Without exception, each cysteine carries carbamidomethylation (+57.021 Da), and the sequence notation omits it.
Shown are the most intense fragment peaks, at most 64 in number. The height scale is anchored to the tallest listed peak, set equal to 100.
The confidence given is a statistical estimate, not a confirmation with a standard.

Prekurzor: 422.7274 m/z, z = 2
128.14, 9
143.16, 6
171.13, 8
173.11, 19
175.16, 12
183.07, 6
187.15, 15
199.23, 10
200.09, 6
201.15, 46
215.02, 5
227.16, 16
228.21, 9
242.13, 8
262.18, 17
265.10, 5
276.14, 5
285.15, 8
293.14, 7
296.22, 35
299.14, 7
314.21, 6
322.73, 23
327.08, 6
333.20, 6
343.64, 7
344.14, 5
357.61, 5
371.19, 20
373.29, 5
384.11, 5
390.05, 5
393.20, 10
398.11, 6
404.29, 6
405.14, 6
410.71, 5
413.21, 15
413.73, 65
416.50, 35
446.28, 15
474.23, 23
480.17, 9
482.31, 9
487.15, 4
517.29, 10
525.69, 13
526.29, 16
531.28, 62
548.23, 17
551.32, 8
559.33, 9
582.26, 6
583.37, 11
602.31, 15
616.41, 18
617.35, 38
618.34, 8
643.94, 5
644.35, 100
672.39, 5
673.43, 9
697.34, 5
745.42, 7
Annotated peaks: 175.16 y(1) +R | 262.18 y(2) +S | 474.23 y(4) +PD | 531.28 y(5) +G | 644.35 y(6) +L | 322.73 y(6)++ | 745.42 y(7) +T | 373.29 y(7)++ | 201.15 b(2) +VT | 314.21 b(3) +L | 371.19 b(4) +G | 583.37 b(6) +PD | 183.07 b(2)-H2O | 296.22 b(3)-H2O | 173.11 a(2) | 413.73 prec-H2O++
Best match: VTLGPDSR
Match confidence: high
Modified residues: none | Molecular formula: C35H61N11O13 | Precursor mass error: -5.7 ppm | Share of listed intensity explained: 50% | Cleavages seen: 6 of 7 | Protein match: Fe-S cluster assembly protein SufD (AB1Y20_007775, A0AB34IRW6) | Organism: Prymnesium parvum | Measured neutral mass: 843.440 Da | Residues the ladder does not order: P5-D6

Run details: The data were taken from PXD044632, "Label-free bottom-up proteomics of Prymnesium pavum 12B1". The sample was obtained from Prymnesium parvum. Sample details: strain: 12B1; material: lyophilized cell pellet; extract: tryptic peptides (urea/SDS lysate). The enzyme used for digestion was trypsin. Instrument: Orbitrap Fusion, CID. Fragment tolerance: 0.5 m/z.